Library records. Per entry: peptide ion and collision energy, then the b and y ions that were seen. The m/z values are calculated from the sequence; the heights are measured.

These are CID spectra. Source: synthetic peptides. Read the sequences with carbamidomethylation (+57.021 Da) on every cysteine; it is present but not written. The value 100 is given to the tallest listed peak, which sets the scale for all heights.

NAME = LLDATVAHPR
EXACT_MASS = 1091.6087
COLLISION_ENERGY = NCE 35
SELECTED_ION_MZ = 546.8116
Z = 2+
# Peak m/z	norm. int.	label
866.448	100	y_8
480.268	96	y_4
433.728	83	y_8^2
409.231	70	y_3
680.384	67	y_6
579.336	65	y_5
272.172	58	y_2
821.452	53	b_8
751.421	36	y_7
490.270	31	y_9^2
342.202	28	b_3
514.287	21	b_5
175.119	20	y_1
227.175	17	b_2
376.214	17	y_7^2
413.239	14	b_4
340.696	10	y_6^2
684.393	9	b_7
613.356	8	b_6
290.172	4	y_5^2
411.229	4	b_8^2
918.504	3	b_9
979.532	3	y_9
459.756	2	b_9^2

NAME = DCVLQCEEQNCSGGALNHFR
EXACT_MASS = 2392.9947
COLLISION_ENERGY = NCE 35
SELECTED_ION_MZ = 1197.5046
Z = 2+
# Peak m/z	norm. int.	label
1139.991	100	y_19^2
958.485	47	y_9
1232.559	45	y_11
1118.516	41	y_10
1010.442	40	y_17^2
1489.660	40	y_13
1360.618	36	y_12
1778.733	34	y_15
871.453	30	y_8
573.289	23	y_4
686.373	23	y_5
814.432	23	y_7
459.246	19	y_3
1618.703	19	y_14
1162.450	14	b_9
1034.392	12	b_8
1906.792	12	y_16
1436.524	11	b_11
757.410	10	y_6
889.870	10	y_15^2
953.900	10	y_16^2
1059.976	10	y_18^2
1276.493	7	b_10
488.217	6	b_4
1110.449	6	b_19^2
1708.636	6	b_15
776.307	5	b_6
375.133	4	b_3
616.276	4	b_5
905.349	4	b_7
1935.763	4	b_17
1580.577	3	b_13
1637.599	3	b_14
1821.720	3	b_16
680.812	2	y_12^2
745.334	2	y_13^2
1036.915	2	b_18^2
1523.556	2	b_12

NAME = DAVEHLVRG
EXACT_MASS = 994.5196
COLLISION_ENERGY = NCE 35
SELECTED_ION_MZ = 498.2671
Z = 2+
# Peak m/z	norm. int.	label
460.751	100	b_8^2
440.754	82	y_8^2
710.394	80	y_6
405.235	74	y_7^2
581.352	70	y_5
444.293	42	y_4
291.180	33	y_5^2
331.209	30	y_3
286.140	26	b_3
415.182	23	b_4
665.325	22	b_6
187.071	21	b_2
355.701	19	y_6^2
552.241	16	b_5
764.394	12	b_7
809.463	11	y_7
232.140	10	y_2
333.166	3	b_6^2
276.624	1	b_5^2

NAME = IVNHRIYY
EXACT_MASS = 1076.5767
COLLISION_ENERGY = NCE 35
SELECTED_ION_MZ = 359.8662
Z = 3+
# Peak m/z	norm. int.	label
482.754	100	y_7^2
433.219	39	y_6^2
448.759	39	b_7^2
345.145	35	y_2
182.081	13	y_1
213.160	6	b_2
310.685	6	b_5^2
367.227	3	b_6^2
458.229	3	y_3

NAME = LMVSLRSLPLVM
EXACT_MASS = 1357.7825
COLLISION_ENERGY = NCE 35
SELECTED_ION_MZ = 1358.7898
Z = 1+
# Peak m/z	norm. int.	label
1209.739	100	b_11
1110.670	26	b_10
700.417	23	b_6
900.534	23	b_8
787.449	16	b_7
928.565	8	y_8
1015.597	8	y_9
1114.665	6	y_10
815.481	4	y_7
997.586	3	b_9
1245.706	3	y_11
459.264	2	y_4
544.316	2	b_5

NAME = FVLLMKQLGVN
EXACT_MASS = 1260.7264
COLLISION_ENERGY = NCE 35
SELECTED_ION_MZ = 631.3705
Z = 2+
# Peak m/z	norm. int.	label
565.344	100	b_10^2
973.590	71	b_8
789.429	58	y_7
604.353	43	b_5
658.388	39	y_6
508.302	34	y_9^2
1015.597	34	y_9
1129.680	33	b_10
902.513	32	y_8
360.228	30	b_3
1030.612	26	b_9
473.312	23	b_4
247.144	19	b_2
515.810	18	b_9^2
289.151	15	y_3
860.506	13	b_7
402.235	7	y_4
530.293	7	y_5
557.836	7	y_10^2
732.448	5	b_6
232.129	4	y_2
451.760	2	y_8^2
487.299	2	b_8^2

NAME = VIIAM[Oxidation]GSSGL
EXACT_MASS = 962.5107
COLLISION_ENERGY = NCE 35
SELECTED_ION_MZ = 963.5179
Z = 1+
# Peak m/z	norm. int.	label
638.281	100	y_7
751.365	77	y_8
832.423	70	b_9
775.402	60	b_8
567.244	59	y_6
688.370	50	b_7
544.316	34	b_5
601.338	32	b_6
420.209	6	y_5
363.187	5	y_4
397.281	4	b_4
864.450	4	y_9
276.155	2	y_3
326.244	2	b_3

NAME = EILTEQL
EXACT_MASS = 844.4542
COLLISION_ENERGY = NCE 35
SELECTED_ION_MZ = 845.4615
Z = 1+
# Peak m/z	norm. int.	label
714.367	100	b_6
586.308	53	b_5
603.335	46	y_5
490.251	30	y_4
260.160	10	y_2
356.218	10	b_3
457.266	10	b_4
389.203	9	y_3
243.134	3	b_2
716.419	2	y_6

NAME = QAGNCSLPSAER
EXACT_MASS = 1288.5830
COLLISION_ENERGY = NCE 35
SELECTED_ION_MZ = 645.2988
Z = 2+
# Peak m/z	norm. int.	label
559.283	100	y_5
759.400	16	y_7
672.367	10	y_6
731.314	8	b_7
919.430	8	y_8
1090.495	7	y_10
304.162	3	y_2
371.167	3	b_4
462.231	3	y_4
828.367	3	b_8
375.199	2	y_3
531.198	2	b_5

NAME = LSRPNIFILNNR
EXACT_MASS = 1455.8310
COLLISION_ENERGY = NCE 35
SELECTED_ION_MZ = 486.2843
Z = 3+
# Peak m/z	norm. int.	label
414.740	100	b_7^2
471.282	90	b_8^2
516.289	87	y_4
629.373	68	y_5
527.824	60	b_9^2
403.205	56	y_3
681.404	25	b_6
828.473	21	b_7
315.190	20	y_5^2
388.724	20	y_6^2
341.206	15	b_6^2
941.557	11	b_8
776.441	10	y_6
258.648	9	y_4^2
584.846	9	b_10^2
672.381	9	y_11^2
227.642	5	b_4^2
289.162	5	y_2
568.320	5	b_5
628.865	5	y_10^2
454.277	4	b_4
175.119	2	y_1
201.123	2	b_2
284.664	2	b_5^2
357.224	2	b_3
445.266	2	y_7^2
550.814	2	y_9^2
641.867	2	b_11^2